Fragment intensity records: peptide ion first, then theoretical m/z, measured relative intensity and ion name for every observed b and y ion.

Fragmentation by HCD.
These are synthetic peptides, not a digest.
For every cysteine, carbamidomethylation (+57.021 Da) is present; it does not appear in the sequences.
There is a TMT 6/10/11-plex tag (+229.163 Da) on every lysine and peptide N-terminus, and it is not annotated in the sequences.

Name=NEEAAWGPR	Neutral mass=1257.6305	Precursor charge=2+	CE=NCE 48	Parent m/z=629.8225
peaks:
175.119; 89 <y(1)> | 272.172; 23 <y(2)> | 329.193; 25 <y(3)>
344.213; 42 <b(1)> | 473.256; 50 <b(2)> | 515.273; 17 <y(4)>
586.310; 12 <y(5)> | 602.298; 100 <b(3)> | 657.347; 29 <y(6)>
673.335; 93 <b(4)> | 744.373; 48 <b(5)> | 786.389; 14 <y(7)>
915.432; 6 <y(8)> | 930.452; 2 <b(6)> | 987.473; 2 <b(7)>

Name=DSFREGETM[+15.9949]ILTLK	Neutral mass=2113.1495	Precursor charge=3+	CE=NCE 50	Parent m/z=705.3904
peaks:
345.197; 74 <b(1)> | 368.203; 19 <b(4)++> | 376.276; 100 <y(1)>
432.229; 58 <b(2)> | 432.724; 5 <b(5)++> | 461.235; 16 <b(6)++>
489.360; 53 <y(2)> | 525.756; 23 <b(7)++> | 576.280; 18 <b(8)++>
579.298; 34 <b(3)> | 590.407; 31 <y(3)> | 690.386; 13 <y(10)++>
703.492; 10 <y(4)> | 864.441; 2 <b(5)> | 921.463; 3 <b(6)>
1050.505; 5 <b(7)> | 1151.553; 2 <b(8)>

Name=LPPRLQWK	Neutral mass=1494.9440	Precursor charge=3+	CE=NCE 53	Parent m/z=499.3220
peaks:
343.254; 100 <b(1)> | 347.234; 4 <b(4)++> | 376.276; 32 <y(1)>
402.252; 1 <y(4)++> | 440.307; 6 <b(2)> | 528.829; 1 <y(6)++>
562.355; 17 <y(2)> | 577.356; 3 <y(7)++> | 690.414; 4 <y(3)>
803.498; 4 <y(4)>

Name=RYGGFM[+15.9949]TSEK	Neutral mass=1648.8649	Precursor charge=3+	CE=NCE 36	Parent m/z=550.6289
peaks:
193.639; 7 <b(1)++> | 275.171; 1 <b(2)++> | 296.679; 4 <y(3)++>
303.682; 3 <b(3)++> | 332.192; 8 <b(4)++> | 347.203; 3 <y(4)++>
376.276; 54 <y(1)> | 386.271; 4 <b(1)> | 405.727; 14 <b(5)++>
479.244; 13 <b(6)++> | 505.318; 51 <y(2)> | 573.284; 3 <b(8)++>
592.350; 100 <y(3)> | 637.805; 4 <b(9)++> | 663.378; 6 <b(4)>
693.398; 59 <y(4)> | 810.446; 13 <b(5)> | 840.433; 2 <y(5)>
1058.529; 1 <b(7)> | 1274.604; 5 <b(9)>

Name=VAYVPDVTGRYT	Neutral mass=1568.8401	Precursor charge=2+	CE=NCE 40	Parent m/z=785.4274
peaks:
283.129; 10 <y(2)> | 329.239; 67 <b(1)> | 400.276; 79 <b(2)>
439.230; 3 <y(3)> | 496.251; 8 <y(4)> | 563.339; 100 <b(3)>
597.299; 6 <y(5)> | 644.367; 9 <b(10)++> | 662.407; 61 <b(4)>
696.367; 60 <y(6)> | 811.394; 3 <y(7)> | 874.487; 31 <b(6)>
908.447; 28 <y(8)> | 973.556; 4 <b(7)> | 1007.516; 7 <y(9)>
1074.603; 1 <b(8)> | 1131.625; 2 <b(9)> | 1170.579; 8 <y(10)>
1241.616; 18 <y(11)>

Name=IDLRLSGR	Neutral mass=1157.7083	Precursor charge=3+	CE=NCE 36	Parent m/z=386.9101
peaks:
175.119; 8 <y(1)> | 232.140; 3 <y(2)> | 294.682; 3 <y(5)++>
319.172; 12 <y(3)> | 343.254; 10 <b(1)> | 351.224; 100 <y(6)++>
364.237; 2 <b(4)++> | 408.738; 2 <y(7)++> | 432.257; 23 <y(4)>
458.281; 53 <b(2)> | 492.806; 1 <b(7)++>

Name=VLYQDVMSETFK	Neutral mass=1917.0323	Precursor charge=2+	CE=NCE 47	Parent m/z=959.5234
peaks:
329.239; 100 <b(1)> | 376.276; 25 <y(1)> | 442.323; 47 <b(2)>
523.344; 10 <y(2)> | 605.386; 13 <b(3)> | 624.392; 6 <y(3)>
733.445; 5 <b(4)> | 753.434; 3 <y(4)> | 840.466; 2 <y(5)>
848.472; 29 <b(5)> | 947.540; 3 <b(6)> | 971.507; 2 <y(6)>
1070.575; 1 <y(7)>

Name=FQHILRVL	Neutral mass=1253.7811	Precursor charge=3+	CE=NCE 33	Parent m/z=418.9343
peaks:
132.102; 3 <y(1)> | 231.170; 2 <y(2)> | 307.223; 1 <y(5)++>
321.682; 24 <b(3)++> | 375.753; 9 <y(6)++> | 377.239; 27 <b(1)>
378.224; 6 <b(4)++> | 387.271; 19 <y(3)> | 500.355; 100 <y(4)>
505.297; 91 <b(2)> | 512.816; 3 <b(6)++> | 613.440; 55 <y(5)>
642.356; 28 <b(3)> | 750.498; 7 <y(6)>

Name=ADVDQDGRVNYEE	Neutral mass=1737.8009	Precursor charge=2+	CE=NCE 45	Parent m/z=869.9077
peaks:
148.060; 3 <y(1)> | 277.103; 3 <y(2)> | 301.207; 28 <b(1)>
416.234; 100 <b(2)> | 515.303; 21 <b(3)> | 543.773; 4 <b(8)++>
630.330; 52 <b(4)> | 758.388; 8 <b(5)> | 809.379; 1 <y(6)>
866.400; 29 <y(7)> | 873.415; 12 <b(6)> | 930.437; 6 <b(7)>
981.427; 3 <y(8)> | 1109.486; 5 <y(9)> | 1323.581; 3 <y(11)>